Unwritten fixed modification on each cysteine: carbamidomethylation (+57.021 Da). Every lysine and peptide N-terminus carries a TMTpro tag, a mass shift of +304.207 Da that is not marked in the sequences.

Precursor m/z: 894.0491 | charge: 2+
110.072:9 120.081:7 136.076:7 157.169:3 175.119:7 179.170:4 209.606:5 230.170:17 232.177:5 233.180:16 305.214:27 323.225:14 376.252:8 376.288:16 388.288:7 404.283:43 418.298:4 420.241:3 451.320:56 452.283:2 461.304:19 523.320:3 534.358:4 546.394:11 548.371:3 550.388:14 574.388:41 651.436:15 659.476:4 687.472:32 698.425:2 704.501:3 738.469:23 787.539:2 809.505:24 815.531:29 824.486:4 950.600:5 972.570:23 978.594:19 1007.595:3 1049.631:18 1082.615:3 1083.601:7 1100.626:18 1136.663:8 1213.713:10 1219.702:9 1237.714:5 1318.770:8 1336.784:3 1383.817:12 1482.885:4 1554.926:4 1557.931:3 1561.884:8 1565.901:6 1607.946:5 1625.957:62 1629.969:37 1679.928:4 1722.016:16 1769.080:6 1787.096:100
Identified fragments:
* 451.320 = y1 +K
* 550.388 = y2 +V
* 651.436 = y3 +T
* 738.469 = y4 +S
* 809.505 = y5 +A
* 972.570 = y6 +Y
* 1100.626 = y7 +Q
* 1213.713 = y8 +I
* 1383.817 = y10 +GL
* 404.283 = b1 +V
* 461.304 = b2 +G
* 574.388 = b3 +L
* 687.472 = b4 +I
* 815.531 = b5 +Q
* 978.594 = b6 +Y
* 1049.631 = b7 +A
* 1136.663 = b8 +S
* 1237.714 = b9 +T
* 1336.784 = b10 +V
* 1082.615 = y7-H2O
* 1083.601 = y7-NH3
* 1219.702 = b9-H2O
* 1318.770 = b10-H2O
* 376.288 = a1
* 546.394 = a3
* 659.476 = a4
* 787.539 = a5
* 950.600 = a6
* 1787.096 = p
* 136.076 = Y immonium
* 305.214 = cleaved tag
Assignment: VGLIQYASTVK (confidence 99%)
Mods: only the fixed ones | Elemental formula: C70[13C]14H141N15[15N]4O22 | Monoisotopic mass: 1786.0850 Da | Backbone bonds with an ion: 10 of 10 | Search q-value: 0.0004 | Protein match: Matrilin-2 (MATN2, A0A9F2R6L1) | Residues: 87-97 | Neutral mass: 1786.084 Da | Order not shown by the fragments: none

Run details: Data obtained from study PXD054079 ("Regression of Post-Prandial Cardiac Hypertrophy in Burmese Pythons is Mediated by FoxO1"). Origin (species): Python bivittatus. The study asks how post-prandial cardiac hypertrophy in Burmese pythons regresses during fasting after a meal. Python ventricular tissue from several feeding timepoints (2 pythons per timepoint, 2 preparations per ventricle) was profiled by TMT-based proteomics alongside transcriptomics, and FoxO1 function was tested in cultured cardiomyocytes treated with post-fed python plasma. The sample: material: heart ventricle tissue; mixed: pooled feeding timepoints (TMT multiplex). Proteolysis was carried out with trypsin. Instrument of acquisition: Q Exactive HF-X. Fragments with a clear isotope pattern were recalculated as singly charged ions.